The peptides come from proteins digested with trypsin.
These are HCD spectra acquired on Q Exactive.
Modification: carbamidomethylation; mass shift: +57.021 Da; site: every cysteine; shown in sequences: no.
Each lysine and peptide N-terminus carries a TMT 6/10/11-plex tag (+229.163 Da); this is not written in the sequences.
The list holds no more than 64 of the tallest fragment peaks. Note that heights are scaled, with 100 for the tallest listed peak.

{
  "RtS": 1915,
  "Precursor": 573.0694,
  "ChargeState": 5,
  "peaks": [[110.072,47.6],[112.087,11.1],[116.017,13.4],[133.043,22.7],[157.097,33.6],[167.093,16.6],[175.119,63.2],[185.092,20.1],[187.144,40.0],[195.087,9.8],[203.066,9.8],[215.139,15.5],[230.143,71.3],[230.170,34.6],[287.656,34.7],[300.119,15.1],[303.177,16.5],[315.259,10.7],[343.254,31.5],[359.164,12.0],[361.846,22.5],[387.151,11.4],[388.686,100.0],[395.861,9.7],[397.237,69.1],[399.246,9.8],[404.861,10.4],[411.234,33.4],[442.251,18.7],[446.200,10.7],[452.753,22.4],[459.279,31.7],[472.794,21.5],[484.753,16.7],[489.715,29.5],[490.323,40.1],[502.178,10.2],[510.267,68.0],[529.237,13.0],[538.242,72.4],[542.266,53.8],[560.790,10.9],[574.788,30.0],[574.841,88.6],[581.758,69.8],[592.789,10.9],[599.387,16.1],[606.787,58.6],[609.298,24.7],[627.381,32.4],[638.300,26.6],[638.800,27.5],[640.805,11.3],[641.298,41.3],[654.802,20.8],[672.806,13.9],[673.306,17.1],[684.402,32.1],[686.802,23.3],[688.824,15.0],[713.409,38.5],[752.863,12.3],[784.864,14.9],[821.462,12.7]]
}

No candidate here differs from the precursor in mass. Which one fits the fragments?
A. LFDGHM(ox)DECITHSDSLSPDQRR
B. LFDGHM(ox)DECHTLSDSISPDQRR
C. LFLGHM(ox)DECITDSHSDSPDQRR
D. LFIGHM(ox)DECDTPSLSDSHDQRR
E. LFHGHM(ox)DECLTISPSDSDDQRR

It's E: LFHGHM(ox)DECLTISPSDSDDQRR.

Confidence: 99%
Ion assignments: H immonium 110.072; R-17 immonium 112.087; C(cam) immonium 133.043; internal-SP-28 157.097; internal-HG-28 167.093; y1 175.119; internal-SP 185.092; internal-LT-28 187.144; internal-HG 195.087; internal-SD 203.066; internal-LT 215.139; y3^2 230.143; whole tag 230.170; y4^2 287.656; internal-PSD 300.119; a1 315.259; b1 343.254; y9^3 359.164; b7^3 361.846; internal-SPSD 387.151; y6^2 388.686; b8^3 404.861; b5^2 411.234; y3-17 442.251; y7^2 446.200; y3 459.279; b6^2 484.753; y8^2 489.715; b2 490.323; internal-PSDSD 502.178; y9-18^2 529.237; y9^2 538.242; b7^2 542.266; y10^2 581.758; a3 599.387; b8^2 606.787; b3 627.381; y11^2 638.300; y11^2+i 638.800; b4 684.402; b9^2 686.802; y12^2 688.824; b11-18^2 784.864; b5 821.462